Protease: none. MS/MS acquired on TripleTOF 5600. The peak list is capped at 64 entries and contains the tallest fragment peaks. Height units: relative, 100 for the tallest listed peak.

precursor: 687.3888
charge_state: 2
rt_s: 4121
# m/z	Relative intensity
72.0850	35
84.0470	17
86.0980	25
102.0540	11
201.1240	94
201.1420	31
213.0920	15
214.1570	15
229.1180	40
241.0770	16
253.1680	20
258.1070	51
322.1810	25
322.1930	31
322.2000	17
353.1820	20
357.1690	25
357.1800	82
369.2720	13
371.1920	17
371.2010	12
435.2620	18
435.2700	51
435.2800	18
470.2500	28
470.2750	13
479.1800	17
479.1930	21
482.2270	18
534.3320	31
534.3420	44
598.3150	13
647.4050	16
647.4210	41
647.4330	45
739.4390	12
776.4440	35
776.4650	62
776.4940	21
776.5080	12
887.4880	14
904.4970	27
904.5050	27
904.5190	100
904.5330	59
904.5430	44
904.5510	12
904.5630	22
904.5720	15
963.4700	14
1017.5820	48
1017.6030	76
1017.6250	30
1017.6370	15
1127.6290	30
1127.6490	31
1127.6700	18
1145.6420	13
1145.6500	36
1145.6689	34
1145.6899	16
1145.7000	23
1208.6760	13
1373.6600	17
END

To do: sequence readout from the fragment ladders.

The precursor, m/z 687.3888 with charge state 2+, has neutral mass 1372.763 Da.

y ladder, read from the C-terminal end, beginning with water plus a proton (19.018):
y2 322.1930: +303.1752 = perhaps F + R (order unknown)
y3 435.2700: +113.0770 = L/I
y4 534.3420: +99.0720 = V
y5 647.4210: +113.0790 = L/I
y6 776.4650: +129.0440 = E
y7 904.5190: +128.0540 = Q
y8 1017.6030: +113.0840 = L/I
y9 1145.6689: +128.0659 = Q
What is left from the last y ion to MH+: 228.10 = perhaps D + L/I, or E + V, or M + P, or N + N (order unknown)

From a start of one proton (1.007), the b ions read from the N-terminal end:
b2 229.1180: +228.1107 = perhaps D + L/I, or E + V, or M + P (order unknown)
b3 357.1800: +128.0620 = Q
b5 598.3150: +241.1350 = perhaps L/I + Q (order unknown)
b ion 1208.6760: +610.3610 = an unassigned stretch
The whole peptide (MH+ - H2O) lies 147.08 above the last b ion, matching F

Given the precursor mass, the b ion at 1208.6760 and the y ion at 322.1930 break bonds that are 156.09 apart: R

Reading, N- to C-terminus: [228.1107 Da]QLQELVLRF (unresolved stretches are given as masses). L = Leu or Ile.

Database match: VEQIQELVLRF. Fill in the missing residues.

228.1107: VE, 228.111 by calculation
The whole peptide comes to 1372.771 Da, against 1372.763 measured.

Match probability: 90%
Matched peaks: 322.1930 y2, 435.2700 y3, 534.3420 y4, 647.4210 y5, 776.4650 y6, 904.5190 y7, 1017.6030 y8, 1145.6689 y9, 229.1180 b2, 357.1800 b3, 598.3150 b5, 1208.6760 b10, 887.4880 y7-NH3, 1127.6490 y9-H2O, 201.1240 a2, 258.1070 internal EQ, 353.1820 internal EQI-H2O, 371.1920 internal EQI, 86.0980 immonium L/I, 102.0540 immonium E